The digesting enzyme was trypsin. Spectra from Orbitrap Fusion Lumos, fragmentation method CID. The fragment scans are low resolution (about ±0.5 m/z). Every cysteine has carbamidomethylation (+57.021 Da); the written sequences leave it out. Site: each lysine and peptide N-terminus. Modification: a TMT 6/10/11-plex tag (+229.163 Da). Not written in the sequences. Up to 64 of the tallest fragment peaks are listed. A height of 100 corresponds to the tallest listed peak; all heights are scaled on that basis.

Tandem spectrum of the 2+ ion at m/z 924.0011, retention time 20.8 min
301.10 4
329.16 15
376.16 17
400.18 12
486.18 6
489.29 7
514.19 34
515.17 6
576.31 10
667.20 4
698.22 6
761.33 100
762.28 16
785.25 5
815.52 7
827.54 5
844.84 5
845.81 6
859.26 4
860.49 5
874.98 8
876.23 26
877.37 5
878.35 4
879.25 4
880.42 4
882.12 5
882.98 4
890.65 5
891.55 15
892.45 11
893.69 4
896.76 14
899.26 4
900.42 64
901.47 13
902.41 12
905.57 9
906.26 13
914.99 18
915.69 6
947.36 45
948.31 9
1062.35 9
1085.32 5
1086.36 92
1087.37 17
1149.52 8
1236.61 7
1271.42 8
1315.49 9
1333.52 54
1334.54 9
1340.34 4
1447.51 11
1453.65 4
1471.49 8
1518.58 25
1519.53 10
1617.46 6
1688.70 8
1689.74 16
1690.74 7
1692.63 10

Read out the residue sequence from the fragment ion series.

The neutral mass of the precursor (m/z 924.0011, 2+) is 1845.988 Da.

y ladder as read from the C-terminus, with water plus a proton (19.018) as the base:
y1 376.16: +357.14 = K(+229.16)
y2 489.29: +113.13 = L/I
y3 576.31: +87.02 = S
y5 761.33: +185.02 = perhaps A + N, or G + Q (order unknown)
y6 876.23: +114.90 = D
y7 947.36: +71.13 = A
y8 1062.35: +114.99 = D
y9 1149.52: +87.17 = S
y10 1236.61: +87.09 = S
y11 1333.52: +96.91 = P
y12 1447.51: +113.99 = N
y13 1518.58: +71.07 = A
Spacing between the final y ion and MH+: 328.41 = V with the terminal +229.16

With a proton (1.007) as the starting point, the b ladder from the N-terminus reads:
b1 329.16: +328.15 = V with the terminal +229.16
b2 400.18: +71.02 = A
b3 514.19: +114.01 = N
b5 698.22: +184.03 = perhaps A + L/I, or P + S (order unknown)
b6 785.25: +87.03 = S
b7 900.42: +115.17 = D
b? 1086.36: +185.94 = perhaps W, or A + D, or E + G, or S + V (order unknown)
b? 1271.42: +185.06 = perhaps A + N, or G + Q (order unknown)
b? 1471.49: +200.07 = perhaps A + E, or L/I + S, or T + V (order unknown)
Step from the last b ion to MH+ less water: 357.49 = K(+229.16)

Together the steps give VANPSSDAD<gap 185.06>SLK, with each open stretch written as its mass. Any L could be I.

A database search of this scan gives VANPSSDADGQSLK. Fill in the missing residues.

- GQ: calculated 185.080, observed 185.06
The whole peptide comes to 1845.984 Da, against 1845.988 measured.

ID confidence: 0.99
Peak annotations:
301.10	a1
329.16	b1
376.16	y1
400.18	b2
486.18	a3
489.29	y2
514.19	b3
515.17	b3+i
576.31	y3
667.20	y11^2
698.22	b5
761.33	y5
762.28	y5+i
785.25	b6
859.26	y6-NH3
876.23	y6
877.37	y6+i
900.42	b7
901.47	b7+i
914.99	precursor-H2O^2
947.36	y7
948.31	y7+i
1062.35	y8
1086.36	b9
1087.37	b9+i
1149.52	y9
1236.61	y10
1271.42	b11
1315.49	y11-H2O
1333.52	y11
1334.54	y11+i
1447.51	y12
1453.65	b13-H2O
1471.49	b13
1518.58	y13
1519.53	y13+i